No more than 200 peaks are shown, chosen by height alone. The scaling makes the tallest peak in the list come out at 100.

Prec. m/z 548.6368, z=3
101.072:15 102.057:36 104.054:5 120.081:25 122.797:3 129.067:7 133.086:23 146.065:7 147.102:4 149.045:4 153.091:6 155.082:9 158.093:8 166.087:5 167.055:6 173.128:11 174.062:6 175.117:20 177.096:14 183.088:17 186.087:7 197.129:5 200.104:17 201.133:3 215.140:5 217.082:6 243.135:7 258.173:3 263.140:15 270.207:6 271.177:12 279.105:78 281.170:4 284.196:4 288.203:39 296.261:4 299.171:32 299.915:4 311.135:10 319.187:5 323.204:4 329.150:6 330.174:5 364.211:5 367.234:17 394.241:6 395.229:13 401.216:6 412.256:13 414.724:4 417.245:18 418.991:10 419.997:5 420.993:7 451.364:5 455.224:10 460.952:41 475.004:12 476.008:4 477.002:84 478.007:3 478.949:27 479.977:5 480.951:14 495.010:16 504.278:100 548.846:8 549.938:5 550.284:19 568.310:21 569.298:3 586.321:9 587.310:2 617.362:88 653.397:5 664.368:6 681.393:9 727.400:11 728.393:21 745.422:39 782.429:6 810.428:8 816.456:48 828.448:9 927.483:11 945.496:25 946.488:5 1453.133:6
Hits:
1. QGLISSIEAQLSELR | 0.99
Formula: C70H122N20O25
Error: -0.3 ppm
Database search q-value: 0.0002
From protein: Keratin, type I cytoskeletal 13 (KRT13, P13646)
Protein's organism: Homo sapiens
Measured neutral mass: 1642.889 Da
Order not fixed by the main ion series: Q1-G2
Peak identities: 101.072 = a1, 158.093 = a2, 175.117 = y1, 186.087 = b2, 200.104 = int. AQ, 215.140 = int. IE-CO, 217.082 = int. SE, 243.135 = int. IE, 271.177 = a3, 284.196 = int. GLI, 288.203 = y2, 299.171 = b3, 364.211 = y6-H2O^2+, 394.241 = b4-H2O, 395.229 = b4-NH3, 412.256 = b4, 417.245 = y3, 504.278 = y4, 568.310 = b6-H2O, 569.298 = b6-NH3, 586.321 = b6, 617.362 = y5, 664.368 = y12-H2O^2+, 681.393 = b7-H2O, 727.400 = y6-H2O, 728.393 = y6-NH3, 745.422 = y6, 810.428 = b8-H2O, 816.456 = y7, 828.448 = b8, 927.483 = y8-H2O, 945.496 = y8

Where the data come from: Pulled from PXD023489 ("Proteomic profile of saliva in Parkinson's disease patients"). The biological source of the sample is Homo sapiens. The sample: material: saliva. Protein digestion was performed with trypsin. MS used: Q Exactive.